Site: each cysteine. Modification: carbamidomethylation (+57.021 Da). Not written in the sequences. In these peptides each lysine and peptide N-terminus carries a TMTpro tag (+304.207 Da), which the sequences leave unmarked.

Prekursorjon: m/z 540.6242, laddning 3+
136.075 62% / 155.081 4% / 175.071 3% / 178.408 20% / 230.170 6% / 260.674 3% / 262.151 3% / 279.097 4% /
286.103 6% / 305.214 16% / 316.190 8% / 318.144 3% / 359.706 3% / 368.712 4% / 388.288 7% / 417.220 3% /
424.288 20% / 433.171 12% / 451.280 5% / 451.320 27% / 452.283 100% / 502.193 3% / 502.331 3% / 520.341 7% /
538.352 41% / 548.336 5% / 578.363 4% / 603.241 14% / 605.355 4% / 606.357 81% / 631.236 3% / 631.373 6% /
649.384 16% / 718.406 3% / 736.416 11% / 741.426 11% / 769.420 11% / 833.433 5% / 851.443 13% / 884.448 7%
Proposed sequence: FPGYDSE[Dehydrated]SK
Estimated probability: 0.65
Other contenders: FPGYDSES[Dehydrated]K (0.20)
These differ only in where the modification sits.
Protein match: Large ribosomal subunit protein uL18 (RPL5, P46777)
Position in protein: 180-188
Protein's organism: Homo sapiens
Measured neutral mass: 1618.851 Da
Fragment annotation under the best match: 451.32 (y1); 538.35 (y2); 649.38 (y3); 736.42 (y4); 368.71 (y4 2+); 851.44 (y5); 452.28 (b1); 606.36 (b3); 769.42 (b4); 884.45 (b5); 520.34 (y2-H2O); 260.67 (y2-H2O 2+); 631.37 (y3-H2O); 316.19 (y3-H2O 2+); 718.41 (y4-H2O); 359.71 (y4-H2O 2+); 833.43 (y5-H2O); 417.22 (y5-H2O 2+); 424.29 (a1); 578.36 (a3); 741.43 (a4); 155.08 (int. PG); 279.10 (int. YD); 286.10 (int. SE[Dehydrated]S); 318.14 (int. PGY); 433.17 (int. PGYD); 631.24 (int. PGYDSE[Dehydrated]); 136.08 (imm Y); 305.21 (cleaved tag)

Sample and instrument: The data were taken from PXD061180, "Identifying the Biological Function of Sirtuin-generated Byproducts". Species: Homo sapiens. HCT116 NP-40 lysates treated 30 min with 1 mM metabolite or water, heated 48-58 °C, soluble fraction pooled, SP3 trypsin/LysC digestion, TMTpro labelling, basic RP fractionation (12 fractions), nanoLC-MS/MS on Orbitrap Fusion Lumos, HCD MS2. Recorded for this sample: strain: HCT116; material: cell lysate; extract: soluble fraction after 48-58 °C heat gradient; multiplexed treatments: water control, O-acetyl-ADP-ribose, ADP-ribose, nicotinamide, NAD, AMP (1 mM each). Digested with trypsin. Fragmentation: HCD; instrument: Orbitrap Fusion Lumos.